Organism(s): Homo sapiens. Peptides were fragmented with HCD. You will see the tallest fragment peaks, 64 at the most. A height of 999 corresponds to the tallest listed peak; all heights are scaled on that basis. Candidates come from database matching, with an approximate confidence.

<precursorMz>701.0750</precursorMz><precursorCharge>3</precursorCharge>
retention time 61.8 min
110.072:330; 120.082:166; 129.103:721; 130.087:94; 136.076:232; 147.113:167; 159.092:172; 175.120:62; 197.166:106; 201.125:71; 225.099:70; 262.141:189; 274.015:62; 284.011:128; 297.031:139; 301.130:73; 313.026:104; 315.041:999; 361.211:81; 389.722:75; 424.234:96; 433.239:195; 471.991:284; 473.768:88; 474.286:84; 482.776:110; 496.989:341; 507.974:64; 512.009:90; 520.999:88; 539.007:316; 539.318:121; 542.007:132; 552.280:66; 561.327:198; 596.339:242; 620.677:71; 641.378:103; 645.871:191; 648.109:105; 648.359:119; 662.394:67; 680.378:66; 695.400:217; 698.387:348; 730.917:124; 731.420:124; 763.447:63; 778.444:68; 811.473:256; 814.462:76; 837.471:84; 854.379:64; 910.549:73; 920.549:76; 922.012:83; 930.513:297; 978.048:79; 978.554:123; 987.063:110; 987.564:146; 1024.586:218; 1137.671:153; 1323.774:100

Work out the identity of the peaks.
y1 +K (147.11), y2 +D (262.14), y3 +V (361.21), y4 +L (474.29), y5 +S (561.33), y6 +H (698.39), y7 +L (811.47), y8 +V (910.55), y9 +N (1024.59), y10 +L (1137.67), y12 +SV (1323.77), y12(2+) (662.39), y13(2+) +H (730.92), y15(2+) +NV (837.47), y16(2+) +W (930.51), y16(3+) (620.68), y17(2+) +I (987.06), b5 (641.38), b6 +H (778.44), b6(2+) (389.72), b7(2+) +S (433.24), b8(2+) +V (482.78), b9(2+) +L (539.32), b10(2+) +N (596.34), b11(2+) +V (645.87), b14(2+) +LHS (814.46), b16(2+) +LV (920.55), b17(2+) +D (978.05), y1-18 (129.10), y1-17 (130.09), y6-18 (680.38), y16-17(2+) (922.01), y17-17(2+) (978.55), b7-18(2+) (424.23), b8-18(2+) (473.77), parent-17(3+) (695.40), int(SL) (201.13), int(HS) (225.10), int(WN) (301.13), imm. H (110.07), imm. W (159.09), y13(2+) 13C (731.42), y17(2+) 13C (987.56)

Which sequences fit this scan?
KIWNVHSVLNVLHSLVDK
Confidence: high, 99%